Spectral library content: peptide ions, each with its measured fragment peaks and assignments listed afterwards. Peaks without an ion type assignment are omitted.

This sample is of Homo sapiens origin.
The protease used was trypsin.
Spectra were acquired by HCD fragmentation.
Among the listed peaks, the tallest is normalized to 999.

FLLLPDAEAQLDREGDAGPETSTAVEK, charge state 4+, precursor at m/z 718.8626
199.108	96	int PE-CO
199.181	174	int LL-CO
200.104	67	int AQ
201.087	47	int AE
213.087	207	int PD
227.103	155	int PE
227.175	115	int LL
233.165	703	a(2)+
258.144	130	y(2)-H2O+
261.160	999	b(2)+
276.156	178	y(2)+
284.124	175	int PDA
374.244	701	b(3)+
385.171	63	int GPET
413.168	173	int PDAE
446.262	88	y(4)+
459.334	73	a(4)+
481.246	169	y(9)++
487.328	74	b(4)+
547.308	122	y(5)+
612.263	61	int PDAEAQ
634.342	202	y(6)+
735.389	369	y(7)+
846.425	83	y(8)-H2O+
864.431	184	y(8)+
899.479	50	b(8)+
961.487	169	y(9)+
987.475	94	y(19)++
1018.511	78	y(10)+
1087.508	45	y(21)++
1089.538	66	y(11)+
How sure: confident

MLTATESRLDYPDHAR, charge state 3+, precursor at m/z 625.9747
110.072	20	imm H
136.076	37	imm Y
175.120	85	y(1)+
187.145	72	int LT-CO
215.140	162	int LT
217.138	604	a(2)+
245.133	159	b(2)+
328.170	24	b(3)-H2O+
346.183	44	b(3)+
379.683	21	y(6)++
383.217	262	y(3)+
595.300	90	y(5)+
615.310	79	y(10)++
619.971	47	precursor-H2O+++
620.304	64	precursor-NH3+++
730.349	246	y(12)++
757.363	44	y(13)-NH3++
758.358	182	y(6)+
765.870	262	y(13)++
807.393	69	y(14)-H2O++
807.890	86	y(14)-NH3++
816.396	999	y(14)++
863.934	57	y(15)-H2O++
872.939	178	y(15)++
How sure: confident

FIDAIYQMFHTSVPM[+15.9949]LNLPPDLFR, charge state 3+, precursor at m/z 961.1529
136.076	54	imm Y
175.119	131	y(1)+
228.134	38	int LN
229.118	36	int ID
233.165	622	a(2)+
239.114	34	int HT
245.096	281	int PM[+15.9949]
261.160	157	b(2)+
285.135	51	int FH
292.130	126	int YQ
300.156	186	int IDA
358.180	71	b(3)-H2O+
372.706	110	y(6)++
376.187	407	b(3)+
405.213	33	int IYQ
416.176	30	int MFH
419.229	67	a(4)+
423.170	32	int YQM
423.224	33	int LPPD
435.272	288	y(3)+
447.225	286	b(4)+
472.223	141	int PM[+15.9949]LN
532.314	44	a(5)+
550.300	36	y(4)+
560.309	38	b(5)+
585.307	53	int PM[+15.9949]LNL
647.351	188	y(5)+
664.857	60	y(11)++
727.378	146	y(6)-NH3+
744.405	999	y(6)+
857.489	207	y(7)+
971.532	236	y(8)+
1084.616	215	y(9)+
1167.655	49	y(10)-CH4SO+
1264.708	452	y(11)-CH4SO+
1328.704	204	y(11)+
1363.784	36	y(12)-CH4SO+
1367.641	41	b(11)+
1436.668	85	b(12)-H2O+
1450.811	75	y(13)-CH4SO+
1454.675	67	b(12)+
1514.810	40	y(13)+
1535.734	87	b(13)-H2O+
1551.854	97	y(14)-CH4SO+
1553.742	58	b(13)+
1615.850	48	y(14)+
1688.918	52	y(15)-CH4SO+
How sure: confident

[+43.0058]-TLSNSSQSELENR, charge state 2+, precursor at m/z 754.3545
145.061	154	b(1)+
158.094	81	y(1)-NH3+
175.119	999	y(1)+
201.125	160	int LS
202.083	539	int SN
240.134	815	b(2)-H2O+
289.164	413	y(2)+
327.167	131	b(3)-H2O+
418.205	431	y(3)+
531.293	500	y(4)+
546.250	163	b(5)+
747.367	752	y(6)+
875.429	469	y(7)+
962.464	679	y(8)+
1049.490	637	y(9)+
1163.537	392	y(10)+
1250.577	492	y(11)+
How sure: confident